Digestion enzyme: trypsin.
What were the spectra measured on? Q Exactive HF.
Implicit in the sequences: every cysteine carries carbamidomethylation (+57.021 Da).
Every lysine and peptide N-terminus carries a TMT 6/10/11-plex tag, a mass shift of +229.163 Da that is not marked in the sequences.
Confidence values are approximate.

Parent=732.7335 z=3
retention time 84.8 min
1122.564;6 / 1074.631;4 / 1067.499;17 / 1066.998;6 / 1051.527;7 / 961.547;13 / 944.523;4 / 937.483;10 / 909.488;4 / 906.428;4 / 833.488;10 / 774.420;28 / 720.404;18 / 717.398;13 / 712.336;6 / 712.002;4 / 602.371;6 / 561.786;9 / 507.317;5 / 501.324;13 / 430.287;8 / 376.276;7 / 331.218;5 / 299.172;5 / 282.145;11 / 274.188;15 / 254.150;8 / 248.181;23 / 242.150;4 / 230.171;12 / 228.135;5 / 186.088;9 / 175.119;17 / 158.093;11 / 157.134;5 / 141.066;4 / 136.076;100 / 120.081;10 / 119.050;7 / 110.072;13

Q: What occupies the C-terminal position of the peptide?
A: Arginine (R).

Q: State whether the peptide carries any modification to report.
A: No, none.

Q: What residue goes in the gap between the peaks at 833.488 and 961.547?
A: With a residue mass of 128.059, glutamine (Q) matches the gap of 128.059.

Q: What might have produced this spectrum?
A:
#1 TVATDGYNAIQIGFLEVR [almost certain]

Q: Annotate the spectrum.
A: 120.081 (F immonium); 136.076 (Y immonium); 158.093 (y1-NH3); 175.119 (y1); 186.088 (NA internal); 230.171 (tag ion); 242.150 (IQ internal); 274.188 (y2); 299.172 (NAI internal); 331.218 (b1); 430.287 (b2); 501.324 (b3); 602.371 (b4); 717.398 (b5); 720.404 (y6); 774.420 (b6); 833.488 (y7); 909.488 (a7); 937.483 (b7); 944.523 (y8-NH3); 961.547 (y8); 1051.527 (b8); 1074.631 (y9); 1122.564 (b9)

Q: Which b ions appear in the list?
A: b1, b2, b3, b4, b5, b6, b7, b8 and b9.

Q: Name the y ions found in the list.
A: y1, y2, y6, y7, y8 and y9.

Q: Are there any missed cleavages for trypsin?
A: Missed cleavages: none.

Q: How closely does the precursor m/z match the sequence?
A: Taking 732.7336 as the calculated m/z, the error equals -0.1 ppm.